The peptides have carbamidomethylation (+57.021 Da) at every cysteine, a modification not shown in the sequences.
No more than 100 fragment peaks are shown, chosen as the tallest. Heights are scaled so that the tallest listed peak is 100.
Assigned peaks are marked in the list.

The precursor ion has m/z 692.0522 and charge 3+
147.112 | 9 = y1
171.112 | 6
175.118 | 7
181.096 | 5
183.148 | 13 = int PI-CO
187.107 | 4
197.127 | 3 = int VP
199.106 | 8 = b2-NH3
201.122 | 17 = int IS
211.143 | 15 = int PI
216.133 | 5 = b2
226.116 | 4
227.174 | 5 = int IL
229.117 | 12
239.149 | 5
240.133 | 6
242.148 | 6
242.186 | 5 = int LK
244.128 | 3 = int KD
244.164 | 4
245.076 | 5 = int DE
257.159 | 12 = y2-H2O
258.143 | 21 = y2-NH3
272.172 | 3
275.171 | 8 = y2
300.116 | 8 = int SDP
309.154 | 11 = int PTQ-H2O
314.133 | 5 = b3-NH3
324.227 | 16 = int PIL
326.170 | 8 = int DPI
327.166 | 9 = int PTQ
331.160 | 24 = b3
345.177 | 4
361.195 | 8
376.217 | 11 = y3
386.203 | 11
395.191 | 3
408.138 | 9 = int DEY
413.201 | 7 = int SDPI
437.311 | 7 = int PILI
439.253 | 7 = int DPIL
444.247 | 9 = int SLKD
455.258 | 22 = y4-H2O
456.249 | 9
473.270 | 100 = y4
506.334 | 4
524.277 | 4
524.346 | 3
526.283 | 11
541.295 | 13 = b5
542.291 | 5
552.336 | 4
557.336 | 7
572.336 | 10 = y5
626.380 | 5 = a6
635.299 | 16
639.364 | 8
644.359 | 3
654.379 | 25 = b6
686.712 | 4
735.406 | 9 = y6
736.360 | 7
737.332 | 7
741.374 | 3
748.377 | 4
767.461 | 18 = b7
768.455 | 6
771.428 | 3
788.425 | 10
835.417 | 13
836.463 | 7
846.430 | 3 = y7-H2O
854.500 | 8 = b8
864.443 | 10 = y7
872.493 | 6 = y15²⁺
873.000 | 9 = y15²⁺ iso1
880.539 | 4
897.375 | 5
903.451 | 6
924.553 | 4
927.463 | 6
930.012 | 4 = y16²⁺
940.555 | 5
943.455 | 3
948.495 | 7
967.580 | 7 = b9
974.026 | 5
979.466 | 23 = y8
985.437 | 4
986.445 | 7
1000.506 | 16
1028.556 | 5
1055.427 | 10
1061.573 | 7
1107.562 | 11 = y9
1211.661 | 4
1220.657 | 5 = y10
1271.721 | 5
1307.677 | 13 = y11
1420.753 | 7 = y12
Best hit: KSDPILISLKDEYVPTQK (confidence 0.99)
Molecular formula: C94H156N22O30; Calculated mass: 2073.1358 Da; Share of listed intensity explained: 63%; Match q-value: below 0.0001; Species: Mytilus edulis; Neutral mass: 2073.135 Da; Order not fixed by the main ion series: K1-S2, P4-I5

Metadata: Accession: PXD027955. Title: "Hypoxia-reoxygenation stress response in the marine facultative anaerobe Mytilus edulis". In terms of species, the sample is from Mytilus edulis. Sample conditions: material: digestive gland mitochondria; extract: phosphoprotein enrichment; treatment: hypoxia-reoxygenation (10 min anoxia, 15 min reoxygenation). Proteolysis: trypsin. Source instrument: Q Exactive.